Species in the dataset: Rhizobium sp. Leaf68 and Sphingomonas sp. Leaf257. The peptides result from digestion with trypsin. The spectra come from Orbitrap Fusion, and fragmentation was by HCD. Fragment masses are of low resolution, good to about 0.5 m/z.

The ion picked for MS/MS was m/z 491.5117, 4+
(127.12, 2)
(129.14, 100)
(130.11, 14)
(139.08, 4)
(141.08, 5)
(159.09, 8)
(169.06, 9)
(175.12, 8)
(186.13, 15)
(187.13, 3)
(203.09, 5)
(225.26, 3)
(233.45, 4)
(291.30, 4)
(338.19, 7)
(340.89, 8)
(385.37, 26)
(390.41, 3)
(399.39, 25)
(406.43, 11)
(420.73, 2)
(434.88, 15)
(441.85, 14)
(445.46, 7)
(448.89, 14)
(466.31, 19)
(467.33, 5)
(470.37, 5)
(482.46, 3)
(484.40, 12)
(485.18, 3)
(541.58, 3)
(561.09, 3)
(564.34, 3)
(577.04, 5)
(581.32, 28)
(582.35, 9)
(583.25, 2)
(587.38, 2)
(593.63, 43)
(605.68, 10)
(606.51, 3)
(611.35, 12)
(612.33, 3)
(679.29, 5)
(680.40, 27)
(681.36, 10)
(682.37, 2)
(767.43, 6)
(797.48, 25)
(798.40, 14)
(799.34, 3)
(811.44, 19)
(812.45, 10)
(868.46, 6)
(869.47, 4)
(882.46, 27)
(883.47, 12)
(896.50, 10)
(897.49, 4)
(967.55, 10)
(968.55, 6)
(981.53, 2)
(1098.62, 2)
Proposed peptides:
* GKPLRDEWVAMVDKYR | 99%
Modifications: none; Precursor mass error: +1.6 ppm
Explained peaks: y1 175.12 | y2 338.19 | y3 466.31 | y4 581.32 | y4 2+ 291.30 | y5 680.40 | y5 2+ 340.89 | y6 811.44 | y6 2+ 406.43 | y7 882.46 | y7 2+ 441.85 | y8 981.53 | y14 3+ 593.63 | b2 186.13 | b10 2+ 577.04 | y4-NH3 564.34 | b2-NH3 169.06 | imm. W 159.09 | y3 isotope 467.33 | y4 isotope 582.35 | y5 isotope 681.36 | y6 isotope 812.45 | y7 isotope 883.47